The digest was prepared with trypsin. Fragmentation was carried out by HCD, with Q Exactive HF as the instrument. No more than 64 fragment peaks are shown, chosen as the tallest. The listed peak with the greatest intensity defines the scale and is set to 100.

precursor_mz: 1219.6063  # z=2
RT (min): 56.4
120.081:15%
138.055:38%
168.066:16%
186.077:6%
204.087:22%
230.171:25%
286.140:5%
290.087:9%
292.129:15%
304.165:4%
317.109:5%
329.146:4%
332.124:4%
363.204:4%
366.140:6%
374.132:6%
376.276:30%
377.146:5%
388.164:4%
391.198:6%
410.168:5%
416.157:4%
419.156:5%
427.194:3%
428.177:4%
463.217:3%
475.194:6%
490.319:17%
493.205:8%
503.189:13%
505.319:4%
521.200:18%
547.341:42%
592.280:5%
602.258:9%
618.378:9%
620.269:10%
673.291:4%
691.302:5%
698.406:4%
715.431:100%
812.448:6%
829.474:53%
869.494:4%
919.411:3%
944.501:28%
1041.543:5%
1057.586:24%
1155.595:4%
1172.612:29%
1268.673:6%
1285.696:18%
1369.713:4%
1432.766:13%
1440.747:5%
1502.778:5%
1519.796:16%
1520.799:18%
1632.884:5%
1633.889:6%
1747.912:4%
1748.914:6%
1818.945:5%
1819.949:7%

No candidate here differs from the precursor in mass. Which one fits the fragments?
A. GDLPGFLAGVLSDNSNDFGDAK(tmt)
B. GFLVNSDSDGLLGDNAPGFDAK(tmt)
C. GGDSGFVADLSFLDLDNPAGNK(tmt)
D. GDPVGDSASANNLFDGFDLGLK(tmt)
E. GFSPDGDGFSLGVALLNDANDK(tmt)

Final answer: C, GGDSGFVADLSFLDLDNPAGNK(tmt). Matching b and y ions: 2 for A, 1 for B, 21 for C, 1 for D and 2 for E.

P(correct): 99%
Peak assignments: [(120.08, "immonium F"), (230.17, "tag ion"), (286.14, "VAD internal"), (292.13, "SGF internal"), (304.17, "GFV internal"), (317.11, "b4"), (374.13, "b5"), (376.28, "y1"), (391.20, "SGFV internal"), (463.22, "DLSF internal"), (490.32, "y2"), (493.21, "a6"), (503.19, "b6-18"), (521.20, "b6"), (547.34, "y3"), (602.26, "b7-18"), (618.38, "y4"), (620.27, "b7"), (673.29, "b8-18"), (691.30, "b8"), (698.41, "y5-17"), (715.43, "y5"), (812.45, "y6-17"), (829.47, "y6"), (919.41, "b10"), (944.50, "y7"), (1057.59, "y8"), (1155.60, "y9-17"), (1172.61, "y9"), (1268.67, "y10-17"), (1285.70, "y10"), (1432.77, "y11"), (1502.78, "y12-17"), (1519.80, "y12"), (1520.80, "y12 13C"), (1632.88, "y13"), (1633.89, "y13 13C"), (1747.91, "y14"), (1748.91, "y14 13C"), (1818.95, "y15"), (1819.95, "y15 13C")]